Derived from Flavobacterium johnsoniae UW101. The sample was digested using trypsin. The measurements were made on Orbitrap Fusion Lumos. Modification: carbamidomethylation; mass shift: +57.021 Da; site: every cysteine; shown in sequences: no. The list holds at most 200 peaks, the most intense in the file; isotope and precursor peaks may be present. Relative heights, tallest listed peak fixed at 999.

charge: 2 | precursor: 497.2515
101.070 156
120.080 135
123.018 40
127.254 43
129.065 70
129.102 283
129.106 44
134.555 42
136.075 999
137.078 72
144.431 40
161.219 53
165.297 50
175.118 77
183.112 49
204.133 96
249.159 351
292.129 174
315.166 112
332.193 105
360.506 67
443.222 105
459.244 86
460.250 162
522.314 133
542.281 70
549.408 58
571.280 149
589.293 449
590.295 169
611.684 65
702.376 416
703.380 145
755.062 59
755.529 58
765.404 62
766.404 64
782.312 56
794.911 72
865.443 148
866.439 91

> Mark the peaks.
m/z 101.070: a2
m/z 129.065: b2
m/z 129.102: y1-18
m/z 136.075: imm. Y
m/z 137.078: imm. Y+i
m/z 204.133: y2
m/z 292.129: b3
m/z 315.166: y3-17
m/z 332.193: y3
m/z 443.222: y4-17
m/z 460.250: y4
m/z 571.280: y5-18
m/z 589.293: y5
m/z 590.295: y5+i
m/z 702.376: y6
m/z 703.380: y6+i
m/z 865.443: y7
m/z 866.439: y7+i

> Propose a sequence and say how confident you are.
GAYIEQQGK, 99%